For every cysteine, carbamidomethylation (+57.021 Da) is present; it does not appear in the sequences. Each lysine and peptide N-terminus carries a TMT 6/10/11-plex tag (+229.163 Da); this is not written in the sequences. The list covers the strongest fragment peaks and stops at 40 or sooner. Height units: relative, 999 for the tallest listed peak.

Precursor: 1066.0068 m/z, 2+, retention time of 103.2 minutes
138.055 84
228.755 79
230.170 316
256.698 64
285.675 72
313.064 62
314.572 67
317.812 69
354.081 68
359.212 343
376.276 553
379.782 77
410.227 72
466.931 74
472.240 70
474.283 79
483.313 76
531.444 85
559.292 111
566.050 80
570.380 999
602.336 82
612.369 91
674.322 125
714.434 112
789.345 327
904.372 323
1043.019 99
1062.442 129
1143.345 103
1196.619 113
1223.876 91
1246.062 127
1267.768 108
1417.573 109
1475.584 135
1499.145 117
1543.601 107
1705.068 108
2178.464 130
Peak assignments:
570.380,y3
376.276,y1
359.212,b1
789.345,b5
904.372,b6
230.170,tag ion
1062.442,b8
674.322,b4
714.434,y5
559.292,b3
1417.573,b11
Proposed peptides:
  EAEDDDTGPEEGSPPK | 0.99
Modifications: only the fixed ones
Formula: C83[13C]8H141N19[15N]2O37
Monoisotopic mass: 2130.0006 Da
Share of listed intensity explained: 57%
Cleavages seen: 9 of 15
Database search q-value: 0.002
Protein's organism: Homo sapiens
Observed mass: 2129.999 Da
Order not fixed by the main ion series: A2-E3, T7-G8, P9-E11, G12-S13

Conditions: Species of origin: Homo sapiens. The protease here was trypsin. Run on Q Exactive, fragmented with HCD.